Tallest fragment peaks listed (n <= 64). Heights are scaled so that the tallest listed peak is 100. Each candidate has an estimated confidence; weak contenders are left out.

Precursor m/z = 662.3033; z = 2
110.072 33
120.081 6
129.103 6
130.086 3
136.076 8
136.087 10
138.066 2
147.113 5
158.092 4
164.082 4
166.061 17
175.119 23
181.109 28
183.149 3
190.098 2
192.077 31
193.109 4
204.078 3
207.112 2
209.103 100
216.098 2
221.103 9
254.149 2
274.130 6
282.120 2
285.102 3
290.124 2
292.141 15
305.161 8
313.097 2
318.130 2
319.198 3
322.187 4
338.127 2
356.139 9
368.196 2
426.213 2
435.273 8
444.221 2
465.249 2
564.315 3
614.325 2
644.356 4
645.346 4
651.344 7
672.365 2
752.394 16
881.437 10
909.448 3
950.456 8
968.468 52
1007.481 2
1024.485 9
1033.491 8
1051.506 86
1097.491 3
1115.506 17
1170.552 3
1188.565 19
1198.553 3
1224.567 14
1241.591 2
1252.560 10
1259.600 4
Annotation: 110.072 = immonium H | 120.081 = immonium F | 158.092 = y1-NH3 | 175.119 = y1 | 181.109 = a2 | 209.103 = b2 | 285.102 = int. HM[Oxidation] | 292.141 = b3-CH4SO | 305.161 = y2-NH3 | 318.130 = int. SET | 322.187 = y2 | 338.127 = b3-H2O | 356.139 = b3 | 435.273 = y3 | 564.315 = y4 | 651.344 = y5 | 752.394 = y6 | 881.437 = y7 | 950.456 = y8-H2O | 968.468 = y8 | 1051.506 = y9-CH4SO | 1097.491 = y9-H2O | 1115.506 = y9 | 1188.565 = y10-CH4SO | 1252.560 = y10
Top candidate: AHM[Oxidation]SETSEIFR [99%]
Modified residues: oxidation on M3
Formula: C55H86N16O20S
Theoretical neutral mass: 1322.5925 Da
Precursor error: -0.3 ppm
Matched intensity: 71%
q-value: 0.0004
Residues whose order the peaks leave open: none

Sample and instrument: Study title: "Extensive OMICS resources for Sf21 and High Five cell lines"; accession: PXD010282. Species listed for the study: Spodoptera frugiperda and Trichoplusia ni. Sample conditions: strain: Sf21; material: cells; extract: tryptic peptides, high pH reversed-phase prefractionated; method: MaxQuant Andromeda peak list, HCD FTMS. Protein cleavage by trypsin. Fragments with a clear isotope pattern were recalculated as singly charged ions.